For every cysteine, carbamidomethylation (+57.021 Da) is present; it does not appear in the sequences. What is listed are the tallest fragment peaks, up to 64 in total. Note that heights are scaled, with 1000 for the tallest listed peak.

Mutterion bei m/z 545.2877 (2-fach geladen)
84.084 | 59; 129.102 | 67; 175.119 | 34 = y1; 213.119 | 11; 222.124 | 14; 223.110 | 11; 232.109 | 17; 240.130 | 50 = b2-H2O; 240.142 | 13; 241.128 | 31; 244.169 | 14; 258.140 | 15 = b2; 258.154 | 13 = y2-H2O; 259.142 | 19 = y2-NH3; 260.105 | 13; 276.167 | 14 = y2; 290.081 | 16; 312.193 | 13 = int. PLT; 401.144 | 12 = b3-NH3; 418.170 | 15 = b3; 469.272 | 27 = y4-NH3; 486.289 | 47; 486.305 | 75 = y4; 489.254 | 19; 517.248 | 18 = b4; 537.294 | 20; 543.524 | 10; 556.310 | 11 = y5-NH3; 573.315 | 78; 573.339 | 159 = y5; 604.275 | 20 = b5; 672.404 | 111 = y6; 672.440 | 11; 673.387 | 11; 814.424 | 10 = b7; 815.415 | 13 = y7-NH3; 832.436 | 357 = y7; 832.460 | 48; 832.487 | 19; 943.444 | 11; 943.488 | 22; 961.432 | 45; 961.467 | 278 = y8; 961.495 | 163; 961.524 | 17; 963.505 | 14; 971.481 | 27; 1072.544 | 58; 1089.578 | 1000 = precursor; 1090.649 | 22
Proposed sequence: KECVSPLTR
Estimated confidence: toss-up, 50%
Next best: KECVSPITR (toss-up, 50%)
These differ only by I and L, which have the same mass.
Precursor neutral mass: 1088.561 Da

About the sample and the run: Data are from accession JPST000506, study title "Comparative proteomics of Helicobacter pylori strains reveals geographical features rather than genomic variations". Experimental condition: organism: Helicobacter pylori. The proteins were cleaved with trypsin.